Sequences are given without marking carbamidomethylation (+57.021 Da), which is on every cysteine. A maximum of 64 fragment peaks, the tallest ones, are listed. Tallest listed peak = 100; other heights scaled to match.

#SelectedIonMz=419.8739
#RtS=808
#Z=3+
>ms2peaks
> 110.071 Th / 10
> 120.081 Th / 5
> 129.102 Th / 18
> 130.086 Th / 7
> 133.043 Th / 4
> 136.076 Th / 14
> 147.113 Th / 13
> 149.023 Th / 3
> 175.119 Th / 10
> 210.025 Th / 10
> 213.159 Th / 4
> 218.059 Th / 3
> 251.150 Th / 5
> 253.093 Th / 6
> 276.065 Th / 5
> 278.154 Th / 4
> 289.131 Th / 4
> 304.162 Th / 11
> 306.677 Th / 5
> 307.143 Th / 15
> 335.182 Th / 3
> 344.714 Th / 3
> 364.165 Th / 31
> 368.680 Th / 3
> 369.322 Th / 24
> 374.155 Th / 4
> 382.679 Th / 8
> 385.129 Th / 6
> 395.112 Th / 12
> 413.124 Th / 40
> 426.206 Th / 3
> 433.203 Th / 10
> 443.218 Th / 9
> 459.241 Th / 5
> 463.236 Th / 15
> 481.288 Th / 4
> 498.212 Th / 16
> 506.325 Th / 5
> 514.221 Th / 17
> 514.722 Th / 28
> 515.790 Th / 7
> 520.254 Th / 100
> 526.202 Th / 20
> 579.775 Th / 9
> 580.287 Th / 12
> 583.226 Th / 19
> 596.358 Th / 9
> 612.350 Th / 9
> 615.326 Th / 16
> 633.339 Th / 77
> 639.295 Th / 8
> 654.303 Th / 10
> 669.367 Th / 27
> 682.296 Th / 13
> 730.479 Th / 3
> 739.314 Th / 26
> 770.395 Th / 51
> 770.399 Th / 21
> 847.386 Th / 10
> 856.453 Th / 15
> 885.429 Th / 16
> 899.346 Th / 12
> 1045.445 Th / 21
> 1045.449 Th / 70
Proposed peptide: VICDHLGVGCK
Conf.: near certain
Not ruled out: none in contention
Monoisotopic mass: 1256.6006 Da
Mass error: -0.5 ppm
Share of listed intensity explained: 54%
Backbone bonds with an ion: 10 of 10
Species: Chlamydomonas reinhardtii
Residues whose order the peaks leave open: none
Annotation: y5 = 520.254 | y6 = 633.339 | y9 = 1045.449 | int CDH = 413.124 | y3 = 364.165 | y9-NH3(2+) = 514.722 | y7 = 770.399 | y1-H2O = 129.102 | y9-H2O(2+) = 514.221 | y8 = 885.429 | y4 = 463.236 | y2 = 307.143 | y1 = 147.113 | Imm-H = 110.071 | y8(2+) = 443.218 | y10(2+) = 579.775 | y1-NH3 = 130.086 | int DH = 253.093 | int CD = 276.065 | int HL = 251.150 | Imm-C(cam) = 133.043 | b2 = 213.159 | y2-H2O = 289.131 | int GC = 218.059

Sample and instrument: Sample species: Chlamydomonas reinhardtii. Recorded for this sample: material: cells, membrane-enriched pellet; treatment: UV-B; time: 16 h; medium: High Salt Medium. Digestion of the proteins employed trypsin. Recorded on Q Exactive HF.